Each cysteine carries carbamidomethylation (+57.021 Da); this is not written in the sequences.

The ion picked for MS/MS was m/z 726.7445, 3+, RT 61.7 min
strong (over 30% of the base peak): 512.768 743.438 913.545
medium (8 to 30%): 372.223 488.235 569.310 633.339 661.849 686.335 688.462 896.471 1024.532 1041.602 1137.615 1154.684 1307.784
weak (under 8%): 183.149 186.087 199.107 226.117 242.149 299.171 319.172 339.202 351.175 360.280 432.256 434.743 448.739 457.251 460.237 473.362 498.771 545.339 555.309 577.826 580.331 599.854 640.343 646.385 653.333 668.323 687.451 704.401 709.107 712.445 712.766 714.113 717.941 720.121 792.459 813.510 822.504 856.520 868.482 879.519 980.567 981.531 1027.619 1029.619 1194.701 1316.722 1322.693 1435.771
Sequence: [Carbamyl]-GIHHPTPIQIQGIPTILSGR 0.99
Modifications: carbamylation on the N-terminus
Theoretical neutral mass: 2177.2069 Da
Mass error: +2.2 ppm
Matched intensity: 75%
Species: Homo sapiens
Annotated peaks: 319.172 (y3), 432.256 (y4), 545.339 (y5), 646.385 (y6), 743.438 (y7), 372.223 (y7(2+)), 856.520 (y8), 913.545 (y9), 1041.602 (y10), 1154.684 (y11), 351.175 (b3), 488.235 (b4), 686.335 (b6), 896.471 (b8), 448.739 (b8(2+)), 1024.532 (b9), 512.768 (b9(2+)), 1137.615 (b10), 569.310 (b10(2+)), 633.339 (b11(2+)), 1322.693 (b12), 661.849 (b12(2+)), 1435.771 (b13), 668.323 (b6-H2O), 653.333 (b12-NH3(2+)), 460.237 (a4), 868.482 (a8), 186.087 (int QG), 199.107 (int PT), 242.149 (int IQ), 299.171 (int IQG), 339.202 (int PIQ)

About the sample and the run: Sample source (organism): Homo sapiens. Experimental condition: strain: BT-474; material: cultured breast cancer cells; extract: full proteome, hydrophilic strong anion exchange fractionation; fraction: 1. Digestion of the proteins employed trypsin. Precursors were fragmented using HCD.